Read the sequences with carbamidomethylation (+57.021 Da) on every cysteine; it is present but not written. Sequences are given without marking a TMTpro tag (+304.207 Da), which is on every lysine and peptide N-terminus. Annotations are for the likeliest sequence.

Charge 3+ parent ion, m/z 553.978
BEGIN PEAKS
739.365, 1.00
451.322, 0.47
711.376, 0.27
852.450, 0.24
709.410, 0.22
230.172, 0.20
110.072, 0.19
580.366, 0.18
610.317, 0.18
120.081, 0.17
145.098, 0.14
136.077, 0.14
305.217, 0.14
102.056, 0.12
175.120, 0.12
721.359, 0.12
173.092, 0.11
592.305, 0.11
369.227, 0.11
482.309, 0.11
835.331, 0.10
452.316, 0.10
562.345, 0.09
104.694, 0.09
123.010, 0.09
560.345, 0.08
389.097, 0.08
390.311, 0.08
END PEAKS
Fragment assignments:
451.322,y1
580.366,y2
709.410,y3
610.317,b3
739.365,b4
852.450,b5
592.305,b3-H2O
721.359,b4-H2O
102.056,E immonium
305.217,whole tag
Peptide call: SMSELVEEK
Reliability: 0.99
Calculated mass: 1658.9046 Da; Matched intensity: 55%; Cleavages seen: 6 of 8; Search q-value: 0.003; Neutral mass: 1658.912 Da; Order not fixed by the main ion series: S1-S3

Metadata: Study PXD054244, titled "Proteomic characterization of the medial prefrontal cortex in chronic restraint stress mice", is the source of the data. The origin of the sample is Mus musculus. Sample conditions: material: medial prefrontal cortex. Proteins were subjected to digestion with trypsin. Mass spectrometer used: Orbitrap Fusion Lumos.